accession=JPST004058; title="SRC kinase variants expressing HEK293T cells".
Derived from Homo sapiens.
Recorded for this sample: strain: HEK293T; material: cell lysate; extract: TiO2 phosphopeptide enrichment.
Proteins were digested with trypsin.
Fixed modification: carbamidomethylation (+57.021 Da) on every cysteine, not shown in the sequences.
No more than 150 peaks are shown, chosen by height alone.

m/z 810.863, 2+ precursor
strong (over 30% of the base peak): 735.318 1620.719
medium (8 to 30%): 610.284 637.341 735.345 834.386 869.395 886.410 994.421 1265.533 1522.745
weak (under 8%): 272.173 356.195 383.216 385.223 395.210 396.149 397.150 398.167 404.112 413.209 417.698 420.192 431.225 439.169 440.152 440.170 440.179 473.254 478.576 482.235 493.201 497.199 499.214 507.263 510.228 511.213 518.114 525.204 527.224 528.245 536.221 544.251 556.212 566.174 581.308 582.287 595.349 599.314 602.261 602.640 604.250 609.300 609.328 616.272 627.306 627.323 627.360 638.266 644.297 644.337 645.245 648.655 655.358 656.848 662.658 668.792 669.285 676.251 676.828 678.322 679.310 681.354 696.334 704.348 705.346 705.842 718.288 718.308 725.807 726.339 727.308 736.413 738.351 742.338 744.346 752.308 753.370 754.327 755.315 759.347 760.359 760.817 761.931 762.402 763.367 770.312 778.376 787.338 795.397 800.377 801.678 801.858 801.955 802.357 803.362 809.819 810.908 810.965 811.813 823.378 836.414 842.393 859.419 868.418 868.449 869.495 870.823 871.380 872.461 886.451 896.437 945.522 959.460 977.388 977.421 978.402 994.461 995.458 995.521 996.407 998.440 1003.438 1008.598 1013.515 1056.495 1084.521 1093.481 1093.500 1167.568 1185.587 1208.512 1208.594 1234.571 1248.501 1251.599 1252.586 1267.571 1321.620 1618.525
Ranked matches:
1) LGNAGDVCVPQAS[+79.9663]PR - secure, 99%
Modified residues: phosphorylation on S13
Molecular formula: C63H106N21O25PS
Monoisotopic mass: 1619.7127 Da
Bond coverage: 12 of 14
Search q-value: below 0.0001
Taxon: Homo sapiens
Ion assignments: 272.173 -> y2+ | 356.195 -> b4+ | 395.210 -> b5-H2O+ | 413.209 -> b5+ | 417.698 -> y7++ | 439.169 -> y3+ | 510.228 -> b6-H2O+ | 511.213 -> b6-NH3+ | 528.245 -> b6+ | 599.314 -> a7+ | 609.300 -> b7-H2O+ | 610.284 -> b7-NH3+ | 627.306 -> b7+ | 637.341 -> y6-H3PO4+ | 638.266 -> y5+ | 668.792 -> y12++ | 676.828 -> y13-H3PO4++ | 718.288 -> y6-NH3+ | 725.807 -> y13++ | 735.318 -> y6+ | 736.413 -> y7-H3PO4+ | 754.327 -> y14++ | 759.347 -> a8+ | 770.312 -> b8-NH3+ | 787.338 -> b8+ | 801.858 -> parent-H2O++ | 802.357 -> parent-H2O++ isotope | 834.386 -> y7+ | 869.395 -> b9-NH3+ | 886.410 -> b9+ | 896.437 -> y8-H3PO4+ | 977.388 -> y8-NH3+ | 994.421 -> y8+ | 995.521 -> y9-H3PO4+ | 1093.481 -> y9+ | 1093.500 -> b11-H2O+ | 1167.568 -> y11-H3PO4+ | 1208.512 -> y10+ | 1248.501 -> y11-NH3+ | 1251.599 -> b13-H3PO4+ | 1265.533 -> y11+ | 1620.719 -> parent+